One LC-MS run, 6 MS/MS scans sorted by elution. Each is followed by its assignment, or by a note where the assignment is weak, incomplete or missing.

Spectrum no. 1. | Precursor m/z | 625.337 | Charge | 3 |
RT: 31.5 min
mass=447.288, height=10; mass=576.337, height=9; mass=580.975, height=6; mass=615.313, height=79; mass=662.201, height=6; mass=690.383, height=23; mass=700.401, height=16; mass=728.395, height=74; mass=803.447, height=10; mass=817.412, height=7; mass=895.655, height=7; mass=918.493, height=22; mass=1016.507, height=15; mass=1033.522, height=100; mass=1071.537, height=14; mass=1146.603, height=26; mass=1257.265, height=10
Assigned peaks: b7 at 615.313; b8 at 728.395; y7 at 918.493; y8-NH3 at 1016.507; y8 at 1033.522; y9 at 1146.603
Top candidate: ATTNGVALLDWRSSRAR (prob. 0.60)

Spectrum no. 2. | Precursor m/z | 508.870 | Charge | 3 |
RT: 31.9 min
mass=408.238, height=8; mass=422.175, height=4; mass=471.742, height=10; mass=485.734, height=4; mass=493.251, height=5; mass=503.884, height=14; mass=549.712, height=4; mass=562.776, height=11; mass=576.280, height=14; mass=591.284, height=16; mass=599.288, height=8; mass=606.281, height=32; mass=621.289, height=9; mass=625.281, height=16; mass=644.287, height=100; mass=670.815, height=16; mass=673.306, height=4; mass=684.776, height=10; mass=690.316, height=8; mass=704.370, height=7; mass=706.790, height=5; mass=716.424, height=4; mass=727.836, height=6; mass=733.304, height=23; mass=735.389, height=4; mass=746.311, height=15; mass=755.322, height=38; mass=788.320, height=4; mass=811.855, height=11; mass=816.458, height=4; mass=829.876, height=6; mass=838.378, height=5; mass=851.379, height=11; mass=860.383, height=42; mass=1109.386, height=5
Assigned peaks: no assignments
Top candidate: no confident match

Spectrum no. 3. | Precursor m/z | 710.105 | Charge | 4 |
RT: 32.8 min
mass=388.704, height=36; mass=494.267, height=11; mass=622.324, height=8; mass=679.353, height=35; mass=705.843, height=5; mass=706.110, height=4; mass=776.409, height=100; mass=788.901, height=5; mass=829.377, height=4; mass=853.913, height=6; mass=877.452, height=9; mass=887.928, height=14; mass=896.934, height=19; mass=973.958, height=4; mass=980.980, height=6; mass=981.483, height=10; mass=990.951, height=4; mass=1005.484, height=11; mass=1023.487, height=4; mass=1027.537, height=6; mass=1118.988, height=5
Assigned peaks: y7 2+ at 388.704; y4 at 494.267; y5 at 622.324; y6 at 679.353; precursor-NH3 4+ at 705.843; y7 at 776.409; b13 2+ at 788.901; y8 at 877.452; b15-H2O 2+ at 887.928; b15 2+ at 896.934; b17 2+ at 980.980; b17 2+ isotope at 981.483; b8 at 1005.484; y10-H2O at 1027.537
Top candidate: YAGQFKFYKLNTDESPATPGQYGVR (prob. 0.90)

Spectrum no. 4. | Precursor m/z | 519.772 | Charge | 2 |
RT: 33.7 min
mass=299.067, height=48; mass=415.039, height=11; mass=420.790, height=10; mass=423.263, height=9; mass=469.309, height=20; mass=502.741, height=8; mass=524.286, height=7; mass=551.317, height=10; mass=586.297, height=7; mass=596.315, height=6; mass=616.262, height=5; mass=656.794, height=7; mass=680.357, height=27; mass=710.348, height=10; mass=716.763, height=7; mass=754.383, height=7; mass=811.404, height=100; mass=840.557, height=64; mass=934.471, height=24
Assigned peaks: y3 at 423.263; y4 at 551.317; y5 at 680.357; y6 at 811.404
Top candidate: NLMEQLYK (prob. 0.90)

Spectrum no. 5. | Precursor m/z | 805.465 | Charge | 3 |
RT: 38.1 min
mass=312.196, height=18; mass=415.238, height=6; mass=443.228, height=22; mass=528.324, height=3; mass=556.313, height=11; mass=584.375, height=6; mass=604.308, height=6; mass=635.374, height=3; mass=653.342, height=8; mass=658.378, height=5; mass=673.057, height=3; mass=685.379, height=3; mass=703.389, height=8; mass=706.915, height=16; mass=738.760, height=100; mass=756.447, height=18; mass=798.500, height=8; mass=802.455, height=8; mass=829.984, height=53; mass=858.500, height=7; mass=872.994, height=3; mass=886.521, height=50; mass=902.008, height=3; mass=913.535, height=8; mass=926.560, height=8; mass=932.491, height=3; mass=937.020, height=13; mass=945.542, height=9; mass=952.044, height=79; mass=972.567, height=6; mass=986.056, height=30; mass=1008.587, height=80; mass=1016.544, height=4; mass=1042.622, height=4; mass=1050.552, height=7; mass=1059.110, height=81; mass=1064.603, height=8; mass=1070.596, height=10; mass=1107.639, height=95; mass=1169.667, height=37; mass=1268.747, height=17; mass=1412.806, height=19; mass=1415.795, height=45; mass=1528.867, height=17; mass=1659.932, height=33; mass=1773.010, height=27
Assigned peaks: y6 at 584.375; int(PTIMIF) at 703.389; y14 2+ at 706.915; y21 3+ at 738.760; b7 at 756.447; y8 at 798.500; y16 2+ at 829.984; y17 2+ at 886.521; y9 at 913.535; y18 2+ at 952.044; y19 2+ at 1008.587; y20 2+ at 1059.110; y21 2+ at 1107.639; y14 at 1412.806
Top candidate: SIPTIMIFVGGEKKDTIIGAVPK (prob. 0.90)

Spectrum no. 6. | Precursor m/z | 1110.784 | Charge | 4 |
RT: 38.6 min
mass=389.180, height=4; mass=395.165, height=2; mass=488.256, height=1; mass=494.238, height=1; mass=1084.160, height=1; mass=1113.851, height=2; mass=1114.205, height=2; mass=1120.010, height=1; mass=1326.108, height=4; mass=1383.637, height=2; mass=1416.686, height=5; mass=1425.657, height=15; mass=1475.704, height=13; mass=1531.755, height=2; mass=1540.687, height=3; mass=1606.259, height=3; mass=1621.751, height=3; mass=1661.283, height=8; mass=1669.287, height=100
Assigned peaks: no assignments
Top candidate: no confident match

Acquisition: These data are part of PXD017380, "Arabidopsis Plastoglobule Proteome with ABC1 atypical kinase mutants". Origin (species): Arabidopsis thaliana. Conditions of this sample: strain: Col-0; time: 2.5 weeks growth; medium: soil, 16 hour photoperiod. Proteolysis was carried out with trypsin. Measurements were performed with Q Exactive as the instrument.